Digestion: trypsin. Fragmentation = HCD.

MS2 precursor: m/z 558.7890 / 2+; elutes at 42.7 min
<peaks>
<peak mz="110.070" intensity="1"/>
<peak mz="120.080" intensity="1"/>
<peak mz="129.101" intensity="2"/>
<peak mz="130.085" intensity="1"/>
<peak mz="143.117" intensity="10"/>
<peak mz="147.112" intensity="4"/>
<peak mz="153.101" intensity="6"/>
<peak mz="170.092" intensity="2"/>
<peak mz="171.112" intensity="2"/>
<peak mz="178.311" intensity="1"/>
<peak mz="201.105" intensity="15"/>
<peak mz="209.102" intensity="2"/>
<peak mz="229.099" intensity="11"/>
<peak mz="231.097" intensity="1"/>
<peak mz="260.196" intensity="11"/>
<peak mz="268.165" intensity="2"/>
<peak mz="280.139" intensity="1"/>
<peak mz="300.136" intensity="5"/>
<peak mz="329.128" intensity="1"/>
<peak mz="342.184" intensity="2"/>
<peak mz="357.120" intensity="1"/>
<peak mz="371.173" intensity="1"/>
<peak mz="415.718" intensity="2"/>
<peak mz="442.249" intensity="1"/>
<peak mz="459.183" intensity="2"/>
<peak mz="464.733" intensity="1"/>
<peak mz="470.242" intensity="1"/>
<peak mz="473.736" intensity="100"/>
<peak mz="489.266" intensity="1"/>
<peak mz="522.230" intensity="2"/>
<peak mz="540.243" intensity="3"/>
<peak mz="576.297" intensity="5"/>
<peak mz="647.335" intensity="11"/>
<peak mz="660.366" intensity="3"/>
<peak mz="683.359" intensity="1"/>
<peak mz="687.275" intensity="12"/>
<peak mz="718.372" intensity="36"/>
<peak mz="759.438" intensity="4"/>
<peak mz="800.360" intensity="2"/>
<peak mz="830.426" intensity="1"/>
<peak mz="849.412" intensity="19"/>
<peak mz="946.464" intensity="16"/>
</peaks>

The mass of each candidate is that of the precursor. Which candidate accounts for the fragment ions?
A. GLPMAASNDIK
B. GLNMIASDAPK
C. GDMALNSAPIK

Candidate A.

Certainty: 0.99
Annotated peaks: 129.10 [y(1)-18] | 130.09 [y(1)-17] | 143.12 [a(2)] | 147.11 [y(1)] | 153.10 [b(2)-18] | 171.11 [b(2)] | 201.11 [internal-PM-28] | 229.10 [internal-PM] | 260.20 [y(2)] | 268.17 [b(3)] | 280.14 [y(5)-17^2] | 300.14 [internal-PMA] | 342.18 [internal-LPM] | 371.17 [internal-PMAA] | 442.25 [a(5)] | 464.73 [y(9)-18^2] | 470.24 [b(5)] | 473.74 [y(9)^2] | 489.27 [y(4)] | 576.30 [y(5)] | 647.34 [y(6)] | 718.37 [y(7)] | 849.41 [y(8)] | 946.46 [y(9)]